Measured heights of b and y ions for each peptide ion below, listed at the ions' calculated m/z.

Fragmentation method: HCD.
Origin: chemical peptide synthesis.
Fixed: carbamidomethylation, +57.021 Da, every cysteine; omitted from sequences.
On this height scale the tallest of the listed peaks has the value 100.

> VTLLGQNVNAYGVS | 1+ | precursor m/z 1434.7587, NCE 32
```text
201.123	20 = b2
314.207	68 = b3
425.203	8 = y4
427.292	52 = b4
612.372	42 = b6
726.414	100 = b7
825.483	80 = b8
939.526	14 = b9
1010.563	52 = b10
```

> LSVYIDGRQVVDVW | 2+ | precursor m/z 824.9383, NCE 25
```text
201.123	9 = b2
205.097	80 = y1
300.192	11 = b3
304.166	26 = y2
463.255	17 = b4
516.777	15 = b9(2+)
566.311	17 = b10(2+)
576.339	7 = b5
615.846	11 = b11(2+)
673.359	100 = b12(2+)
691.366	7 = b6
904.489	9 = b8
958.510	11 = y8
1032.547	15 = b9
1073.537	28 = y9
1131.616	26 = b10
1186.621	19 = y10
1230.684	30 = b11
1345.711	46 = b12
1444.779	19 = b13
```

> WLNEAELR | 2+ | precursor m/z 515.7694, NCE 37
```text
175.119	27 = y1
288.203	47 = y2
300.171	10 = b2
414.214	2 = b3
417.246	11 = y3
488.283	32 = y4
617.325	21 = y5
731.368	100 = y6
844.452	42 = y7
```

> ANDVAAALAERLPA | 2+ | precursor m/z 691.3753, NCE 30
```text
186.087	3 = b2
187.108	64 = y2
300.192	8 = y3
301.114	8 = b3
400.183	9 = b4
456.293	10 = y4
471.220	17 = b5
541.322	3 = y11(2+)
541.783	7 = b11(2+)
542.257	10 = b6
585.336	16 = y5
613.294	6 = b7
656.373	2 = y6
769.457	40 = y7
797.415	2 = b9
840.494	54 = y8
911.531	100 = y9
1082.559	12 = b11
1195.643	26 = b12
1196.663	12 = y12
```

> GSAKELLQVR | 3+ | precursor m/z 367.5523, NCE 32
```text
145.061	8 = b2
175.119	38 = y1
216.098	1 = b3
274.187	38 = y2
344.193	9 = b4
402.246	100 = y3
443.279	4 = y7(2+)
473.235	24 = b5
515.330	24 = y4
586.320	32 = b6
628.414	13 = y5
699.404	2 = b7
757.457	24 = y6
```

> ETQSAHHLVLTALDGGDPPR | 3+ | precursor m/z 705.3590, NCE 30
```text
175.119	8 = y1
231.098	1 = b2
369.224	100 = y3
396.175	2 = b7(2+)
452.717	16 = b8(2+)
502.251	22 = b9(2+)
541.273	4 = y5
558.793	11 = b10(2+)
598.294	22 = y6
609.317	8 = b11(2+)
644.836	7 = b12(2+)
654.284	3 = b6
713.321	34 = y7
758.891	2 = b14(2+)
791.343	9 = b7
826.405	20 = y8
878.460	2 = y17(2+)
897.442	12 = y9
904.427	10 = b8
998.490	13 = y10
1003.496	11 = b9
1111.574	6 = y11
1116.580	4 = b10
1210.643	2 = y12
```

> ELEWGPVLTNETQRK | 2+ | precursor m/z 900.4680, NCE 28
```text
243.134	11 = b2
372.177	33 = b3
593.333	33 = y10(2+)
615.277	22 = b5
621.844	56 = y11(2+)
714.883	100 = y12(2+)
775.406	11 = y6
779.405	44 = y13(2+)
835.947	22 = y14(2+)
876.453	44 = y7
989.537	33 = y8
1185.659	78 = y10
1242.680	89 = y11
1428.759	22 = y12
```

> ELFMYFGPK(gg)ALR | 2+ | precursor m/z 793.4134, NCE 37
```text
175.119	21 = y1
243.134	59 = b2
288.203	10 = y2
359.240	6 = y3
378.230	4 = y6(2+)
390.202	26 = b3
451.764	3 = y7(2+)
521.243	2 = b4
601.378	2 = y4
698.431	29 = y5
755.452	97 = y6
902.521	100 = y7
1065.584	88 = y8
1196.625	49 = y9
1343.693	21 = y10
```

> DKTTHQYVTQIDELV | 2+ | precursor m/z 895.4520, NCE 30
```text
118.086	6 = y1
231.170	42 = y2
244.129	7 = b2
487.241	10 = b8(2+)
537.764	16 = b9(2+)
583.283	21 = b5
601.794	90 = b10(2+)
658.336	36 = b11(2+)
711.342	25 = b6
715.849	100 = b12(2+)
780.370	89 = b13(2+)
836.912	27 = b14(2+)
837.938	10 = y14(2+)
874.405	37 = b7
973.474	76 = b8
1074.521	28 = b9
1202.580	49 = b10
1315.664	29 = b11
1430.691	8 = b12
1559.734	15 = b13
```

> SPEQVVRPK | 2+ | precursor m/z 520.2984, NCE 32
```text
185.092	51 = b2
244.166	41 = y2
314.135	28 = b3
400.267	36 = y3
442.193	24 = b4
476.782	100 = y8(2+)
499.335	77 = y4
598.404	85 = y5
726.462	87 = y6
796.431	35 = b7
855.505	97 = y7
```

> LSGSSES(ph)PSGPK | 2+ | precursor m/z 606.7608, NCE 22
```text
201.123	54 = b2
244.166	6 = y2
258.145	5 = b3
301.187	9 = y3
345.177	10 = b4
434.676	5 = y8(2+)
485.272	21 = y5
506.703	46 = y10(2+)
550.219	57 = y11(2+)
561.251	7 = b6
652.270	17 = y6
781.313	10 = y7
868.345	35 = y8
955.377	22 = y9
1012.398	100 = y10
1099.430	38 = y11
```

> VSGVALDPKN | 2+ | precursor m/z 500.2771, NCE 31
```text
133.061	5 = y1
187.108	27 = b2
244.129	27 = b3
261.156	5 = y2
343.198	9 = b4
358.208	100 = y3
414.235	4 = b5
473.235	14 = y4
586.320	18 = y5
642.346	4 = b7
657.357	50 = y6
756.425	6 = y7
813.446	38 = y8
900.479	35 = y9
```

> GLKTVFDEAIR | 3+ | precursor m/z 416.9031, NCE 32
```text
171.113	8 = b2
175.119	52 = y1
180.124	2 = y3(2+)
288.203	39 = y2
299.208	9 = b3
359.240	82 = y3
400.255	17 = b4
488.283	83 = y4
499.324	35 = b5
539.798	4 = y9(2+)
596.340	1 = y10(2+)
603.310	100 = y5
646.392	6 = b6
750.378	16 = y6
761.419	6 = b7
849.446	9 = y7
950.494	10 = y8
```